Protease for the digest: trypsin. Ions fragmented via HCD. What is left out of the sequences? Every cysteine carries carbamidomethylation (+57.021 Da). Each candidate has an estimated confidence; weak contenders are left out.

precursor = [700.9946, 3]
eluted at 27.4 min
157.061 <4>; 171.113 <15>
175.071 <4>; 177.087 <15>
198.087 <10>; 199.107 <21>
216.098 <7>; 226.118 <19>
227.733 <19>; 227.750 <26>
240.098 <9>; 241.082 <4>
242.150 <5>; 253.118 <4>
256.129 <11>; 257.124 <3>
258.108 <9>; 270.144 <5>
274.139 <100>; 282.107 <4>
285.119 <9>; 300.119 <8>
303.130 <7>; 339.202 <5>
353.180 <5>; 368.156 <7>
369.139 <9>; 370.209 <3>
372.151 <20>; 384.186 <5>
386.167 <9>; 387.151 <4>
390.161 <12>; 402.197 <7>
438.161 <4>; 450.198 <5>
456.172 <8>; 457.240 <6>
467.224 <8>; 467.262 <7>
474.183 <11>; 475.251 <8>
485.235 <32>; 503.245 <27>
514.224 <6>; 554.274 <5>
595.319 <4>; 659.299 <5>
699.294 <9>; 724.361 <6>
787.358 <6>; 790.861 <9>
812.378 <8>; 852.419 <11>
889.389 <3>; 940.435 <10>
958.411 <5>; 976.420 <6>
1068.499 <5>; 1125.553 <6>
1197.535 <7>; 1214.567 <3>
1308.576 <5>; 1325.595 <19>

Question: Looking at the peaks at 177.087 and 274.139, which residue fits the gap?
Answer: The observed gap, 97.052, agrees with the residue mass of proline (P), 97.053.

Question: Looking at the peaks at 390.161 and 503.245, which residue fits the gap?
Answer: Here the gap is 113.084, a match for leucine or isoleucine (L/I) with its residue mass of 113.084.

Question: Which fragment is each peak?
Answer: 177.09 [y2 +TG], 274.14 [y3 +P], 402.20 [y4 +Q], 659.30 [y6 +QE], 787.36 [y7 +Q], 1125.55 [y10 +PQL], 175.07 [b2 +SS], 303.13 [b3 +Q], 390.16 [b4 +S], 503.25 [b5 +L], 889.39 [b9], 976.42 [b10 +S], 256.13 [y3-H2O], 384.19 [y4-H2O], 157.06 [b2-H2O], 285.12 [b3-H2O], 372.15 [b4-H2O], 485.24 [b5-H2O], 958.41 [b10-H2O], 475.25 [a5], 171.11 [int. PT-CO], 198.09 [int. SQ-H2O], 199.11 [int. PT], 216.10 [int. SQ], 226.12 [int. PQ], 240.10 [int. QE-H2O], 242.15 [int. QL], 257.12 [int. QQ], 258.11 [int. QE], 282.11 [int. PSD-H2O], 300.12 [int. PSD], 339.20 [int. PQL], 368.16 [int. QQE-H2O], 370.21 [int. QLQ], 386.17 [int. QQE], 387.15 [int. PSDS], 467.26 [int. PQLQ], 474.18 [int. PSDSS], 514.22 [int. QQEQ], 595.32 [int. PQLQQ], 724.36 [int. PQLQQE]

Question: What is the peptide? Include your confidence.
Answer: {"SSQSLPSDSSPQLQQEQPTG": "near certain, 99%"}

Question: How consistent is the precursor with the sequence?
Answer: The theoretical value, m/z 700.9942, yields a relative error of +0.6 ppm.

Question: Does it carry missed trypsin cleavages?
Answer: No missed sites.